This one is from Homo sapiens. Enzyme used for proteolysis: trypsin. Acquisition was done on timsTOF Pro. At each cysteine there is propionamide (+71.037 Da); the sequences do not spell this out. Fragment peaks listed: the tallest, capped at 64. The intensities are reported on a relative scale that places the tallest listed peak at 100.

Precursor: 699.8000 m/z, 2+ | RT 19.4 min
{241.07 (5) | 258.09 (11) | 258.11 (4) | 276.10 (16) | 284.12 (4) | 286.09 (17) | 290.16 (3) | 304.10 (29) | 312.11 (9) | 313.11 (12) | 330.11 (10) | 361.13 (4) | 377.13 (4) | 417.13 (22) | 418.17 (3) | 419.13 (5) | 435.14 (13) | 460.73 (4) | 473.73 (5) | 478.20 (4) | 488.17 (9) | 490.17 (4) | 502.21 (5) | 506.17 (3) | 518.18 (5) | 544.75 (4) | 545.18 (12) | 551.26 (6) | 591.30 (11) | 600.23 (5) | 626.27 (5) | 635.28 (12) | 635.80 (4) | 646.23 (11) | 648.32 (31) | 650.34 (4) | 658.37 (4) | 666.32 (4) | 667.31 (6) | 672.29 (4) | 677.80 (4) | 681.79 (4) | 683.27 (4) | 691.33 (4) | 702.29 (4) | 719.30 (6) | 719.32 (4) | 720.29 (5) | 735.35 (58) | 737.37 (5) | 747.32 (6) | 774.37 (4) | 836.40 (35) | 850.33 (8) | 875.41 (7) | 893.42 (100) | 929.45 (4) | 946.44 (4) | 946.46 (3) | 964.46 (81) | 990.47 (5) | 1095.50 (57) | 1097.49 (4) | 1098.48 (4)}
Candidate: ECMAGTSGSEEVK
Chance of being right: 99%
Mods: only the fixed ones
Formula: C54H91N15O24S2
Monoisotopic mass: 1397.5803 Da
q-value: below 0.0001
Organism: Homo sapiens
Stretches of unproven order: S9-K13
Ions assigned:
591.30 → y5+
648.32 → y6+ +G
735.35 → y7+ +S
836.40 → y8+ +T
893.42 → y9+ +G
964.46 → y10+ +A
1095.50 → y11+ +M
635.28 → y12++ +C
304.10 → b2+ +EC
435.14 → b3+ +M
506.17 → b4+ +A
875.41 → y9-H2O+
946.44 → y10-H2O+
473.73 → y10-H2O++
626.27 → y12-H2O++
286.09 → b2-H2O+
417.13 → b3-H2O+
488.17 → b4-H2O+
545.18 → b5-H2O+
646.23 → b6-H2O+
276.10 → a2+
377.13 → int CMA